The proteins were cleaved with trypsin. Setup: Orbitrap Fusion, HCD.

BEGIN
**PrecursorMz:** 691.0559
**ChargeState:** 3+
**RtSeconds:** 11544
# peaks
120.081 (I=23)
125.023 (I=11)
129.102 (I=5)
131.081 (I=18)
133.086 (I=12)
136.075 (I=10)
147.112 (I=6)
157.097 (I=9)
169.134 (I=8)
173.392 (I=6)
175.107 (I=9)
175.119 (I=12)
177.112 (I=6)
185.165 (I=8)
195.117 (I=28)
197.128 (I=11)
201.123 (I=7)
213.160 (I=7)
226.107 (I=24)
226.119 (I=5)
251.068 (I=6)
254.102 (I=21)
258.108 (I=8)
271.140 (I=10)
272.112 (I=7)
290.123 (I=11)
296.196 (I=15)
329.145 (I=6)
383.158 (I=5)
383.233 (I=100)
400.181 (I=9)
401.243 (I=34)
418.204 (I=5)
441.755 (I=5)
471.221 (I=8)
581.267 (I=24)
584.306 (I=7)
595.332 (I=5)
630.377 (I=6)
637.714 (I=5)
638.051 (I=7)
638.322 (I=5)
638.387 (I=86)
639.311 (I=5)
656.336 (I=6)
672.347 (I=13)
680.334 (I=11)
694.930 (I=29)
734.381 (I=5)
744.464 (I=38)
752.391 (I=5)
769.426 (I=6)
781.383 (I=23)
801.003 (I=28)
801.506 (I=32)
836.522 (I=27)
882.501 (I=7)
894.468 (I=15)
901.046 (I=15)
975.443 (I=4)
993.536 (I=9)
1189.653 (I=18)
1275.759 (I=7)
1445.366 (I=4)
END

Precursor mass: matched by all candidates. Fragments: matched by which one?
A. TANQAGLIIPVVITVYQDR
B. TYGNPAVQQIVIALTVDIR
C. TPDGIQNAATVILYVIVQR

A
Number of matched b and y ions: 12 for A, 1 for B and 1 for C.

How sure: 0.99
Assigned peaks:
136.075	Y immonium
175.119	y1
418.204	y3
581.267	y4
595.332	y10++
638.322	b7-H2O
639.311	b7-NH3
656.336	b7
680.334	y5
752.391	b8-NH3
769.426	b8
781.383	y6
882.501	b9
894.468	y7
993.536	y8
1189.653	y10